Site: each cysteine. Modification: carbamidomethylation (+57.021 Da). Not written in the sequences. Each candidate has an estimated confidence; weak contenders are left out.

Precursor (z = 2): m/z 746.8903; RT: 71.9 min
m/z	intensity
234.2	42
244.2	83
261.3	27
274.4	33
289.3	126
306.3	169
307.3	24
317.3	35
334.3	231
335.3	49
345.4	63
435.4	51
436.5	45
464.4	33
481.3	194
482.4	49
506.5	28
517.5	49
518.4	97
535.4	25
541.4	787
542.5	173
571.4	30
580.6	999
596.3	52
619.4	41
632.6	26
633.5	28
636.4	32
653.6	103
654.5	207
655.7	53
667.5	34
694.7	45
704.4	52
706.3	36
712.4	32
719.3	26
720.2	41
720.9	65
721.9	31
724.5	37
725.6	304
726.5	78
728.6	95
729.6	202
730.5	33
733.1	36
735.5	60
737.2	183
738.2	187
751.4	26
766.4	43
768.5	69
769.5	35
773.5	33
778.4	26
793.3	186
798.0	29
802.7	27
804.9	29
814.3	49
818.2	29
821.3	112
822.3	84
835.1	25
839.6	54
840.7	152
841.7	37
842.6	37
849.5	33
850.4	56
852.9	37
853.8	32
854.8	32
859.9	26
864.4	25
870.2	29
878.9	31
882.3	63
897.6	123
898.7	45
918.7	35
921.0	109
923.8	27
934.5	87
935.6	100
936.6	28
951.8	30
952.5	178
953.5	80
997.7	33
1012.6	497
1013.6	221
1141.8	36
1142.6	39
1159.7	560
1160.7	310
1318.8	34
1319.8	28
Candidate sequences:
1. WFFN[Deamidated]GDALPVAVR (0.99)
Elemental formula: C72H101N17O18 | Calculated monoisotopic mass: 1491.7510 Da | Bond coverage: 10 of 12 | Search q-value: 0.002 | From protein: Cell adhesion molecule CEACAM16 (Ceacam16, E9QA28) | Protein positions: 165-177 | Measured neutral mass: 1491.766 Da | Residues the ladder does not order: W1-F2, P9-V10
Peaks accounted for:
* 274.4 = y2
* 306.3 = a2
* 334.3 = b2
* 345.4 = y3
* 481.3 = b3
* 482.4 = b3 iso1
* 541.4 = y5
* 542.5 = y5 iso1
* 580.6 = y11++
* 596.3 = b4
* 636.4 = b5-NH3
* 654.5 = y6
* 655.7 = y6 iso1
* 725.6 = y7
* 726.5 = y7 iso1
* 738.2 = p-H2O++
* 751.4 = b6-NH3
* 768.5 = b6
* 769.5 = b6 iso1
* 839.6 = b7
* 840.7 = y8
* 841.7 = y8 iso1
* 897.6 = y9
* 898.7 = y9 iso1
* 934.5 = b8-H2O
* 935.6 = b8-NH3
* 936.6 = b8-NH3 iso1
* 952.5 = b8
* 953.5 = b8 iso1
* 1012.6 = y10
* 1013.6 = y10 iso1
* 1141.8 = y11-H2O
* 1159.7 = y11
* 1160.7 = y11 iso1
* 1318.8 = b12
* 1319.8 = b12 iso1

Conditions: Sample organism: Mus musculus. Sample details: strain: BALB/c; material: cochlea. The proteins underwent trypsin digestion. Setup: LTQ Orbitrap Velos, CID. Low-resolution MS/MS; allow 0.5 m/z on fragment masses.